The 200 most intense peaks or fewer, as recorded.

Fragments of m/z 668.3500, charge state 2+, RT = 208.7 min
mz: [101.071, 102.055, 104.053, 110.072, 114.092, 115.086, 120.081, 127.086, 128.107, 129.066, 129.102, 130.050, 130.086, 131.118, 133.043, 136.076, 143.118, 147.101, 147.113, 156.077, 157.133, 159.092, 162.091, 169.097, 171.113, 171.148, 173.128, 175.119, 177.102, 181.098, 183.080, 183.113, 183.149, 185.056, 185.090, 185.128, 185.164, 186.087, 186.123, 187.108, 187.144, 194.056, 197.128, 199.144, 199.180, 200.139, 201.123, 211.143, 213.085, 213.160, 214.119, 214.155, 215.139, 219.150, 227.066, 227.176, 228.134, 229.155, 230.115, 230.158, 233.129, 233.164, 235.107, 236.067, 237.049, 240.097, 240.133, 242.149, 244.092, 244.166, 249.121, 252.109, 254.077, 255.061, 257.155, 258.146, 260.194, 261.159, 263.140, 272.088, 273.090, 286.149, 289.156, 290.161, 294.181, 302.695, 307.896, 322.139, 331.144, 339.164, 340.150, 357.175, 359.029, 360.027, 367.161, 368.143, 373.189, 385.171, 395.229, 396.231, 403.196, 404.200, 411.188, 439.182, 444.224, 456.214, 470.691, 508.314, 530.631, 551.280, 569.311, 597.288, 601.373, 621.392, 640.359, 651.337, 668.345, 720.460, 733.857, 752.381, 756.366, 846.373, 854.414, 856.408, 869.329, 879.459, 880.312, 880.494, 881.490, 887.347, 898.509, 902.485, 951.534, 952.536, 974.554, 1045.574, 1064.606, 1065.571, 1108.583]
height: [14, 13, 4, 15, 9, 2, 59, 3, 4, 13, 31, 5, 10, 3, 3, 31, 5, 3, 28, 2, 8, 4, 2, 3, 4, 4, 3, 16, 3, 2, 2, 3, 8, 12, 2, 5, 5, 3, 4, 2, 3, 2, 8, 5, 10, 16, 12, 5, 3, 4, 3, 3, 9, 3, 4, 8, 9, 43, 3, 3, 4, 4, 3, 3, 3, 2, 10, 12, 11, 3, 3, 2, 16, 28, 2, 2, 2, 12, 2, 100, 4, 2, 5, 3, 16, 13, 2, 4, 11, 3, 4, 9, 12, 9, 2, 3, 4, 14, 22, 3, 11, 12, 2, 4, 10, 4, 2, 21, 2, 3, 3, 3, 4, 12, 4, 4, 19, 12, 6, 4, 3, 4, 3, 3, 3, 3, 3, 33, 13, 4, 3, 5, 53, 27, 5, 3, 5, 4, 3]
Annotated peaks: 147.113 (y1), 294.181 (y2), 395.229 (y3), 508.314 (y4), 621.392 (y5), 720.460 (y6), 880.494 (y7), 951.534 (y8), 1064.606 (y9), 272.088 (b2), 385.171 (b3), 456.214 (b4), 129.102 (y1-H2O), 130.086 (y1-NH3), 254.077 (b2-H2O), 255.061 (b2-NH3), 367.161 (b3-H2O), 368.143 (b3-NH3), 439.182 (b4-NH3), 130.050 (a1), 244.092 (a2), 357.175 (a3), 157.133 (internal IA-CO), 185.128 (internal IA), 185.164 (internal VI-CO), 187.144 (internal LT-CO), 197.128 (internal LT-H2O), 199.180 (internal IL-CO), 200.139 (internal NI-CO), 213.160 (internal VI), 215.139 (internal LT), 227.176 (internal IL), 228.134 (internal NI), 249.121 (internal TF), 331.144 (internal AC[Carbamidomethyl]V), 373.189 (internal C[Carbamidomethyl]VI), 444.224 (internal IAC[Carbamidomethyl]V), 120.081 (F immonium), 133.043 (C(cam) immonium), 273.090 (b2 M+1), 396.231 (y3 M+1), 881.490 (y7 M+1), 952.536 (y8 M+1)
Peptide: [Acetyl]-DNIAC[Carbamidomethyl]VILTFK (99%)
Precursor mass error: -3.7 ppm; Protein: Glucose-6-phosphate 1-dehydrogenase (G6PD, P11413); Residues: 228-238; Species: Homo sapiens; Measured neutral mass: 1334.685 Da

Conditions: organism=Homo sapiens. Conditions of this sample: strain: OVISE; material: cultured cells; genotype: ARID1A mutant with tet-inducible wild-type ARID1A; treatment: vehicle (DMSO); time: 96 h; medium: RPMI 1640 with 10% fetal calf serum. The digest was prepared with trypsin. The fragments were produced by HCD.